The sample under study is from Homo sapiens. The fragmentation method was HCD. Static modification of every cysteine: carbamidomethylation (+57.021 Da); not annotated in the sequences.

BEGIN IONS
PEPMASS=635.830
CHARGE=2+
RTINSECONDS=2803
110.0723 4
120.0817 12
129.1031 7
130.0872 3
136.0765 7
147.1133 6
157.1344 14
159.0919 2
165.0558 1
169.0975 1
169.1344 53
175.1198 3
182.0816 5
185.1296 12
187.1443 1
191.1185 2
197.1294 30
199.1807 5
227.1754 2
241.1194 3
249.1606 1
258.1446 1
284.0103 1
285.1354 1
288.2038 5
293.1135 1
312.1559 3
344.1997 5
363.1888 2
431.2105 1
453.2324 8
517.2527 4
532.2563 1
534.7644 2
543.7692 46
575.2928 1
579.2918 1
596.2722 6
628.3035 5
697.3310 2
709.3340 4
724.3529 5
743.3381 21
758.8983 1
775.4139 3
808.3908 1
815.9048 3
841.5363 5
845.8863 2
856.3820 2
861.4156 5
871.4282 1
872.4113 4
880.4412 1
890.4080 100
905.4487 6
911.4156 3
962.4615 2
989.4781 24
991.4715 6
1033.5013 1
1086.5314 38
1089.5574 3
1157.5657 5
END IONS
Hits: {"IAPVFFREEY": "99%"}
Modifications: none; Monoisotopic mass: 1269.6394 Da; Backbone bonds with an ion: 7 of 9; Source protein: 3-hydroxyisobutyryl-CoA hydrolase, mitochondrial (HIBCH, Q6NVY1); Residues: 113-122; Order not shown by the fragments: R7-E9
Peak annotations:
F immonium 120.0817
Y immonium 136.0765
a2 157.1344
int. AP 169.0975
int. PV-CO 169.1344
y1 182.0816
b2 185.1296
int. PV 197.1294
y2-H2O 293.1135
int. PVF 344.1997
y8-H2O 2+ 534.7644
y8 2+ 543.7692
y9 2+ 579.2918
y4 596.2722
y5 743.3381
y6 890.4080
y7 989.4781
y8 1086.5314
y9 1157.5657